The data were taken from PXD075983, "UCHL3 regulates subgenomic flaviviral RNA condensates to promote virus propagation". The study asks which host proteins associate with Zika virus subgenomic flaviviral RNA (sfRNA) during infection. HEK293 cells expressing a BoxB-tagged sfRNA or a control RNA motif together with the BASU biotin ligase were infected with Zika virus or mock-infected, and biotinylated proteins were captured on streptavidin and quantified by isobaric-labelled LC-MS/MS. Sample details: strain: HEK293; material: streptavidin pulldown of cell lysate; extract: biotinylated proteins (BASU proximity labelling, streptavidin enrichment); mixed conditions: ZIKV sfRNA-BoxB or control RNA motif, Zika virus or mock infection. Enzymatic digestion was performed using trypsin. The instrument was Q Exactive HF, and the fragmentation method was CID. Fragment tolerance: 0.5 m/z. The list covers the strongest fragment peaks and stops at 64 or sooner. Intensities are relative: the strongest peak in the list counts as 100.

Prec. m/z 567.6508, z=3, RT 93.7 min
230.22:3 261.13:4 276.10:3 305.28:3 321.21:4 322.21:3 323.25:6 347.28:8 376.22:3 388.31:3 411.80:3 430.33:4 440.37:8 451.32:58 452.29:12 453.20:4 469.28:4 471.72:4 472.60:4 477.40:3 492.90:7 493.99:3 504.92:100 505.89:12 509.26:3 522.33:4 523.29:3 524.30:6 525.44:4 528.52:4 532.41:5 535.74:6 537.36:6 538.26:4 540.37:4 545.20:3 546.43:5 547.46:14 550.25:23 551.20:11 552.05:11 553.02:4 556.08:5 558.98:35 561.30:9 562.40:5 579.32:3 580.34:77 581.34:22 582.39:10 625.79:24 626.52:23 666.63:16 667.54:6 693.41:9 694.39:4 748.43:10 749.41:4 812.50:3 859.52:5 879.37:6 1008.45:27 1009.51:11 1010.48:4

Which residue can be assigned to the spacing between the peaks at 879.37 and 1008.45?
Here the gap is 129.08, a match for glutamate (E) with its residue mass of 129.04.

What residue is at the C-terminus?
K, that is, lysine.

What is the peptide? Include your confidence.
#1 (+304.21)-SNLEMEIEK(+304.21)	confident

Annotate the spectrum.
347.28: y3++; 411.80: y4++; 451.32: y1+; 452.29: y1+ 13C; 477.40: y5++; 504.92: b6++; 561.30: b7++; 580.34: y2+; 581.34: y2+ 13C; 625.79: b8++; 693.41: y3+; 694.39: y3+ 13C; 748.43: b4+; 749.41: b4+ 13C; 879.37: b5+; 1008.45: b6+; 1009.51: b6+ 13C

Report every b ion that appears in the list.
b4, b5, b6, b7 and b8.

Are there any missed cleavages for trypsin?
No.